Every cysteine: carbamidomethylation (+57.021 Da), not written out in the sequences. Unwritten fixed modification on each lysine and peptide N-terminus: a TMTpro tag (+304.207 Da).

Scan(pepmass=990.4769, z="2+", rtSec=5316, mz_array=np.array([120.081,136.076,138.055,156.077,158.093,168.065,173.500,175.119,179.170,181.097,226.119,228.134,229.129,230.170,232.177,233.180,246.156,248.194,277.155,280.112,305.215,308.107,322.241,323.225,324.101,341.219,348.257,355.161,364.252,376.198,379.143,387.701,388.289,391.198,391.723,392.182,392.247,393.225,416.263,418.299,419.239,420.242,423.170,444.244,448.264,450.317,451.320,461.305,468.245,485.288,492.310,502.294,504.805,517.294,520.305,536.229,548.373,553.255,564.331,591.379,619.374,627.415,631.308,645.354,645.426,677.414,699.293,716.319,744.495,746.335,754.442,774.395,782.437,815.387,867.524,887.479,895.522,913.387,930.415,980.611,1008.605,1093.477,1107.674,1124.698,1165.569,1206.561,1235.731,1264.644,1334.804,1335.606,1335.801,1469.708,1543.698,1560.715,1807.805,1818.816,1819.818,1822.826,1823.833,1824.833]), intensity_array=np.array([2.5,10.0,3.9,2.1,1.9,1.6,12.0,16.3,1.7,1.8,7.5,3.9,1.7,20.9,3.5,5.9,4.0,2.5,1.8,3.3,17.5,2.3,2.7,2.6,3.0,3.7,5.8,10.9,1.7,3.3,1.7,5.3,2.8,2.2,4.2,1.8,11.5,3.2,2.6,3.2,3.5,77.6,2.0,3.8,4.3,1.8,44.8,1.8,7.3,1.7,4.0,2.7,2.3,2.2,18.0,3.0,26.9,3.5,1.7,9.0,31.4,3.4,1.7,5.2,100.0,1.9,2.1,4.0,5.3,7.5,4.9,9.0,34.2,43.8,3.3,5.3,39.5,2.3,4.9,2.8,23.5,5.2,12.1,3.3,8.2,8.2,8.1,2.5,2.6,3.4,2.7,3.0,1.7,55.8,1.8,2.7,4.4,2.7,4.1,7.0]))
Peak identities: y1+ (175.119) | y2+ (246.156) | y3+ (393.225) | y4+ (553.255) | y5+ (716.319) | y6+ (815.387) | y7+ (930.415) | y8+ (1093.477) | y9+ (1206.561) | y10+ (1335.606) | y12+ (1560.715) | b1+ (420.242) | b2+ (517.294) | b3+ (645.354) | b4+ (774.395) | b5+ (887.479) | b7+ (1165.569) | b8+ (1264.644) | y1-NH3+ (158.093) | y2-NH3+ (229.129) | y3-NH3+ (376.198) | y4-NH3+ (536.229) | y5-NH3+ (699.293) | y7-NH3+ (913.387) | y12-NH3+ (1543.698) | a1+ (392.247) | internal PQE (355.161) | internal CFA (379.143) | internal LYD (392.182) | internal VYC (423.170) | internal PQEL (468.245) | internal PQELY (631.308) | internal PQELYD (746.335) | imm(F) (120.081) | imm(Y) (136.076) | intact tag (305.215)
Peptide call: DPQELYDVYCFAR
Confidence in the match: very strong, 99%
Mods: only the fixed ones | Calculated monoisotopic mass: 1978.9420 Da | Bonds covered: 12 of 12 | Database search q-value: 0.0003 | Species: Rattus norvegicus | Precursor neutral mass: 1978.939 Da | Order not shown by the fragments: none

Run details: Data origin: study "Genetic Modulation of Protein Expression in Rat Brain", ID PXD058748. The sample analysed here came from Rattus norvegicus. Experimental condition: material: whole brain. Proteins were proteolysed with trypsin. MS/MS on Orbitrap Fusion, fragmentation by HCD.